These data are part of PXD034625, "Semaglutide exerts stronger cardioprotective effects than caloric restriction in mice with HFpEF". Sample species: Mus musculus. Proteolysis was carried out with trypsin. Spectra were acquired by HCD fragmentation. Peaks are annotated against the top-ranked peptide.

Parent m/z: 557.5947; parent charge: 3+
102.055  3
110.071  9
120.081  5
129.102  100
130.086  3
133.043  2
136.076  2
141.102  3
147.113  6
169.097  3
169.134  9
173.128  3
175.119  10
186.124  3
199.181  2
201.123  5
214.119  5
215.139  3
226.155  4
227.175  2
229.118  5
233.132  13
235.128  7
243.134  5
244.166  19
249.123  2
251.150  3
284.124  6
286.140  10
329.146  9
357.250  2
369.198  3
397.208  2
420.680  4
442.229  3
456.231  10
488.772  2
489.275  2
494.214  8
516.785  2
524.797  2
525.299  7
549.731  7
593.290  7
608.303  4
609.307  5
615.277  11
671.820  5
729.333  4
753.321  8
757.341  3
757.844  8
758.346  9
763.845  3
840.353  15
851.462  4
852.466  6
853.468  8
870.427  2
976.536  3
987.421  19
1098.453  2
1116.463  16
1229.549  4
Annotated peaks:
mz,ion
175.119,y1 +R
369.198,y3 +GH
456.231,y4 +S
593.290,y5 +H
753.321,y6 +C[Carbamidomethyl]
840.353,y7 +S
420.680,y7^2
987.421,y8 +F
494.214,y8^2
1116.463,y9 +E
1229.549,y10 +L
615.277,y10^2
671.820,y11^2 +L
729.333,y12^2 +D
757.844,y13^2 +G
214.119,b2 +[Carbamidomethyl]-VG
329.146,b3 +D
442.229,b4 +L
1098.453,y9-18
549.731,y9-18^2
129.102,a1
186.124,a2
199.181,int LL-28
201.123,int DL-28
215.139,int LE-28
227.175,int LL
229.118,int DL
243.134,int LE
286.140,int GDL
102.055,E immonium
110.071,H immonium
120.081,F immonium
133.043,C(cam) immonium
758.346,y13^2 M+1
Ranked matches:
1) [Carbamidomethyl]-VGDLLEFSC[Carbamidomethyl]HSGHR, 0.85
Molecular formula: C70H107N23O23S | Error: -0.5 ppm | Share of listed intensity explained: 69% | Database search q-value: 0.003 | Source protein: Complement factor H (Cfh, P06909) | Residues whose order the peaks leave open: G12-H13